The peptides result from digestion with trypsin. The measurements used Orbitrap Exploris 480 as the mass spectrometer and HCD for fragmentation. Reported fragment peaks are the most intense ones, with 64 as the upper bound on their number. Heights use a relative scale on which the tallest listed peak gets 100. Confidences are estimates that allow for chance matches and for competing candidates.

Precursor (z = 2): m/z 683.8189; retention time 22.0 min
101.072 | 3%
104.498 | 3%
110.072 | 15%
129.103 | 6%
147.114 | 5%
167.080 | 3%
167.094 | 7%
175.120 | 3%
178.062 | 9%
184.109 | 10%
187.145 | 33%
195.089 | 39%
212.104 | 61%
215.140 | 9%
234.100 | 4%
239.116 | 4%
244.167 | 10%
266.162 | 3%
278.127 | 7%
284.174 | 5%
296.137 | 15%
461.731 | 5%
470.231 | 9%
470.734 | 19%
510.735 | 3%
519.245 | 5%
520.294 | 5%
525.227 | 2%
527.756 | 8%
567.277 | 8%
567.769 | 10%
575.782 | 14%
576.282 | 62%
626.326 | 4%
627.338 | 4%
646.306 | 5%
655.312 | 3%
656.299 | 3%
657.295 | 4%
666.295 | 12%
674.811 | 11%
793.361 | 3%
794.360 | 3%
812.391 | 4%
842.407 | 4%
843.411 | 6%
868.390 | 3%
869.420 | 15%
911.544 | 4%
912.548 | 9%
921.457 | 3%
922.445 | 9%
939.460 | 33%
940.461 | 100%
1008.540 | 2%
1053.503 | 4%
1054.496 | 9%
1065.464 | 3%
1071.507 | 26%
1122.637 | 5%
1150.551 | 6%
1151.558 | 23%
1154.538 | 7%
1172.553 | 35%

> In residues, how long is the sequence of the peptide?
12 residues.

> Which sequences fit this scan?
* GHTMAGYEMLTR: 99%

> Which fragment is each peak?
940.461: y8, 195.089: b2, 1172.553: y10, 187.145: int. LT-CO, 1071.507: y9, 470.734: y8++, 869.420: y7, 110.072: imm(H), 296.137: b3, 674.811: prec-H2O++, 922.445: y8-H2O, 215.140: int. LT, 1154.538: y10-H2O, 278.127: b3-H2O, 167.094: a2, 646.306: y11-H2O++, 461.731: y8-H2O++, 520.294: y4, 239.116: int. HT, 175.120: y1, 655.312: y11++

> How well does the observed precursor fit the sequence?
By calculation the m/z is 683.8157, which means an error of +4.6 ppm.